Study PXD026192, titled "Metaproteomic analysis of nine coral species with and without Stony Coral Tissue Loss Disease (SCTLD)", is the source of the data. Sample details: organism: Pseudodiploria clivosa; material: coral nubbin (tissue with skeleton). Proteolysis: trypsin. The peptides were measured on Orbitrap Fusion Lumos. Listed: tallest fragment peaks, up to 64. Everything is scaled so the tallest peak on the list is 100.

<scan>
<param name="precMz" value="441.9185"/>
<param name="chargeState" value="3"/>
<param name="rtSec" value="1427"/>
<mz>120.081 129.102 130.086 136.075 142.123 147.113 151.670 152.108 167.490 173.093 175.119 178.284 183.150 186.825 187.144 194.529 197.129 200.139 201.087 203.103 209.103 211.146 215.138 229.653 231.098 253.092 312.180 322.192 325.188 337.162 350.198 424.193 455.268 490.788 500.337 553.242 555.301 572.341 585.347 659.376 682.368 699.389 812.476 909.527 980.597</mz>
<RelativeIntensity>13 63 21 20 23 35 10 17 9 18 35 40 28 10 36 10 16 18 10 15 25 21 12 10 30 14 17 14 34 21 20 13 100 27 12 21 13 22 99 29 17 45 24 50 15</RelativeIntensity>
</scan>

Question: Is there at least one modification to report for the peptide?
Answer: Nope.

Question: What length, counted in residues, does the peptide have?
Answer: A total of 12 residues.

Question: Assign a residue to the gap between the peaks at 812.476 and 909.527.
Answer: The gap amounts to 97.051; the matching residue is proline (P) at residue mass 97.053.

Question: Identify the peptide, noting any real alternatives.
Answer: LTEAPLNPKANR - confident, 99%

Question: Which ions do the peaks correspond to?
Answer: 173.093 = EA-CO internal | 175.119 = y1 | 183.150 = PL-CO internal | 187.144 = a2 | 197.129 = b2-H2O | 200.139 = KA internal | 201.087 = EA internal | 203.103 = TE-CO internal | 211.146 = PL internal | 215.138 = b2 | 231.098 = TE internal | 325.188 = PLN internal | 350.198 = y6²⁺ | 455.268 = y8²⁺ | 490.788 = y9²⁺ | 555.301 = y10²⁺ | 585.347 = y5 | 682.368 = y6-NH3 | 699.389 = y6 | 812.476 = y7 | 909.527 = y8

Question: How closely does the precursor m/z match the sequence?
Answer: +2.3 ppm, based on a calculated m/z of 441.9175.

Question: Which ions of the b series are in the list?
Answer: b2.

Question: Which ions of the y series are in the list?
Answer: y1, y5, y6, y7, y8, y9 and y10.

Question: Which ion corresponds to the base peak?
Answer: The identity of the m/z 455.268 peak is y8²⁺: the last 8 residues (PLNPKANR), charge 2+.